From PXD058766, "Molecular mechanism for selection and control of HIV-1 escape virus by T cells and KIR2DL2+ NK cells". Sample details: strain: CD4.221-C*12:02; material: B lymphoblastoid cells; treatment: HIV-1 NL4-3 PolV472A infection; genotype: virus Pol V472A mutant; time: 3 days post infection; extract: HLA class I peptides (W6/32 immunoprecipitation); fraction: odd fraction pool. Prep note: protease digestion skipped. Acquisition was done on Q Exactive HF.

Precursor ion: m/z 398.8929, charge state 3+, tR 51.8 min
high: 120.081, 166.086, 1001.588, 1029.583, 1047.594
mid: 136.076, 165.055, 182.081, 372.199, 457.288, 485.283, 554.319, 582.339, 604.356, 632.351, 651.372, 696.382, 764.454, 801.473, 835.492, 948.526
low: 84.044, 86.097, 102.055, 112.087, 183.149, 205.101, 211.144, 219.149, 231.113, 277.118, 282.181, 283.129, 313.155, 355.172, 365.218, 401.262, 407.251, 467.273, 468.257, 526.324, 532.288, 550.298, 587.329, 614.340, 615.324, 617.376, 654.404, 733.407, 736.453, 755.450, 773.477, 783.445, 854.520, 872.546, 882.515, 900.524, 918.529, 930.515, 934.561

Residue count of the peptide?
The peptide is 9 residues long.

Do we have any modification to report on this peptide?
No.

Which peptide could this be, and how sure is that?
FVRELRVEF
Certainty: 0.99

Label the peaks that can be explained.
mz,ion
84.044,Imm-E-H2O
86.097,Imm-L/I
102.055,Imm-E
112.087,Imm-R-NH3
120.081,Imm-F
166.086,y1
219.149,a2
277.118,y2-H2O
532.288,b4
550.298,y4
773.477,a6
801.473,b6
930.515,y7-H2O
948.526,y7
1001.588,a8
1029.583,b8
1047.594,y8

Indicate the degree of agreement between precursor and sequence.
The m/z should be 398.8925 in theory, so the error is +1.0 ppm.